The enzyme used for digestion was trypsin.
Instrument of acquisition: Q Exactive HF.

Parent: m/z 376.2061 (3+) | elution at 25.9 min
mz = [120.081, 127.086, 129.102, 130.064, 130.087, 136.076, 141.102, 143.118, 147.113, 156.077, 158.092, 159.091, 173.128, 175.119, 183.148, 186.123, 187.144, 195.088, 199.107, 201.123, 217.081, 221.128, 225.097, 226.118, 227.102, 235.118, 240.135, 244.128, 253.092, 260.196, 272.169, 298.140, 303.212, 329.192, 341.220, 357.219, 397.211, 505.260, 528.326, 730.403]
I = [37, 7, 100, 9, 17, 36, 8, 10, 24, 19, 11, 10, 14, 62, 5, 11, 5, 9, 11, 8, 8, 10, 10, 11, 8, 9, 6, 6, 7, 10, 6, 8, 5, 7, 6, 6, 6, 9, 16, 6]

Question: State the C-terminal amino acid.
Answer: Arginine (R).

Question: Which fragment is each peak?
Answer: 175.119 is y1 +R, 303.212 is y2 +K, 528.326 is y4 +PQ, 730.403 is y6 +AM, 227.102 is b2 +PE, 298.140 is b3 +A, 397.211 is b4 +V, 158.092 is y1-NH3, 199.107 is a2

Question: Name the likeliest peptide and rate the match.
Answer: PEAVAMPQKR (very high, 99%)

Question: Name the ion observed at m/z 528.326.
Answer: At m/z 528.326 the ion is y4, which denotes the last 4 residues (PQKR), charge 1+.